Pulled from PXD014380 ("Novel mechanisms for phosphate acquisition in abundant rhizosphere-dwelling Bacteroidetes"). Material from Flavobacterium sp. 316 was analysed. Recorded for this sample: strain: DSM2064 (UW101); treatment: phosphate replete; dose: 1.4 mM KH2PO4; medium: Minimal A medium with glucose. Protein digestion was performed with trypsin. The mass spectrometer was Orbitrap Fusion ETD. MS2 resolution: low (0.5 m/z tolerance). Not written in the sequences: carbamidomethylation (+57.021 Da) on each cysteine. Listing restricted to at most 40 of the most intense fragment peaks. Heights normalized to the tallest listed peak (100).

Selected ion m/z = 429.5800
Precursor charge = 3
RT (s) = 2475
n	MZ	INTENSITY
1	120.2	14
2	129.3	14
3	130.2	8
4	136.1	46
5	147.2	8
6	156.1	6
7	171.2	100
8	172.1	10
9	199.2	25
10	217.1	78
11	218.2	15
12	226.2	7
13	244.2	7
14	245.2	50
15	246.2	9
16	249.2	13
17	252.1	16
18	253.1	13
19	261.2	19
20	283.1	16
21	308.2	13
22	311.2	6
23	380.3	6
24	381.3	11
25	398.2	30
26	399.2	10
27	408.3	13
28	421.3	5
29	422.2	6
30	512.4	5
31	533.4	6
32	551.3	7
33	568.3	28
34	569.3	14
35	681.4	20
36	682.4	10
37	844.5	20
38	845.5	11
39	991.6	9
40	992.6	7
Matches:
1) VVPFYIGLHNK, 0.99
Modifications: none | Formula: C63H95N15O14 | Matched intensity: 56% | Bond coverage: 8 of 10 | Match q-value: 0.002
Annotated peaks: 120.2 [immonium F]; 136.1 [immonium Y]; 147.2 [y1]; 171.2 [a2]; 199.2 [b2]; 244.2 [y2-NH3]; 261.2 [y2]; 381.3 [y3-NH3]; 398.2 [y3]; 399.2 [y3 M+1]; 551.3 [y5-NH3]; 568.3 [y5]; 569.3 [y5 M+1]; 681.4 [y6]; 682.4 [y6 M+1]; 844.5 [y7]; 845.5 [y7 M+1]; 991.6 [y8]; 992.6 [y8 M+1]